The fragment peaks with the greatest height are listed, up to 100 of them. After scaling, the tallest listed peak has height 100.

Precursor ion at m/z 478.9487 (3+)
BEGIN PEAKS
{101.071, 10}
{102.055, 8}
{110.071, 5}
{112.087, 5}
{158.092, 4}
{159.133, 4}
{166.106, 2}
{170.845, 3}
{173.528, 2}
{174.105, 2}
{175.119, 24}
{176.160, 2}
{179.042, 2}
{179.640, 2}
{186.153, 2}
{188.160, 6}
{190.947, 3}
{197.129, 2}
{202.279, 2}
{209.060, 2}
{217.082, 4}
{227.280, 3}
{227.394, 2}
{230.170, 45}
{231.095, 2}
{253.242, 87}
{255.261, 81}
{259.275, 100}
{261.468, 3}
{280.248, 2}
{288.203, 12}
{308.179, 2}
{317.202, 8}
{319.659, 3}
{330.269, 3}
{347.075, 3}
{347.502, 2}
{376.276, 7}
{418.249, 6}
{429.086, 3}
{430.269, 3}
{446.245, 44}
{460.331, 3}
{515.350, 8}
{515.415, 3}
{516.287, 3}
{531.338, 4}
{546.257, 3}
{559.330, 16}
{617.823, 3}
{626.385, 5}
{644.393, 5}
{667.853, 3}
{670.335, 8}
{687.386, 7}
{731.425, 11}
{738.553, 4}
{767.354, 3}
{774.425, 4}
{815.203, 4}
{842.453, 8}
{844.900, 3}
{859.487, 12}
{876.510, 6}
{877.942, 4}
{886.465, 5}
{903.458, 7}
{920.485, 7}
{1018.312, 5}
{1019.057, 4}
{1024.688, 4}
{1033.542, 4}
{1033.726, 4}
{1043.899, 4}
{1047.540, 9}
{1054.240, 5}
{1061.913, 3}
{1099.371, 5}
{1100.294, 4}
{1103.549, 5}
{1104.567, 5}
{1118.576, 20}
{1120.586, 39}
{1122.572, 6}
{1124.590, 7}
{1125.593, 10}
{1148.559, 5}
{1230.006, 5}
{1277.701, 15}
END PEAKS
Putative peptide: (+229.16)-SELQSEK(+229.16)R, 99%
Calculated mass: 1433.8244 Da; Explained intensity: 28%; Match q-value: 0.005; From protein: AP-1 complex subunit beta-1 (MGAL_10B027472, A0A8B6DB68); Protein positions: 20-27; Taxon: Mytilus galloprovincialis; Order taken from the database: none
Peak assignments: imm. Q at 101.071, imm. E at 102.055, imm. R-NH3 at 112.087, y1-NH3 at 158.092, y1 at 175.119, whole tag at 230.170, b1 at 317.202, a2 at 418.249, b2 at 446.245, y2-NH3 at 515.350, a3 at 531.338, b3 at 559.330, y3-NH3 at 644.393, b4 at 687.386, y4-NH3 at 731.425, b5 at 774.425, y5-NH3 at 859.487, y5 at 876.510, b6 at 903.458

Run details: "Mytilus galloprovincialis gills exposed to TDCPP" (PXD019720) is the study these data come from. Sample organism: Mytilus galloprovincialis. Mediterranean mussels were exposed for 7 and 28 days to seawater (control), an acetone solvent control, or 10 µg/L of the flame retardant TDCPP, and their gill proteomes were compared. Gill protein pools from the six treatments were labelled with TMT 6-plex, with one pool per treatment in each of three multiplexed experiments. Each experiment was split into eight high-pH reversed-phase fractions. The sample: run type: fraction series; material: gills; mixed conditions: control, solvent control (acetone) and TDCPP 10 µg/L at 7 and 28 days; extract: high pH reversed-phase peptide fraction; fraction: fraction 3. Proteolysis was carried out with trypsin. Measured on LTQ Orbitrap Elite.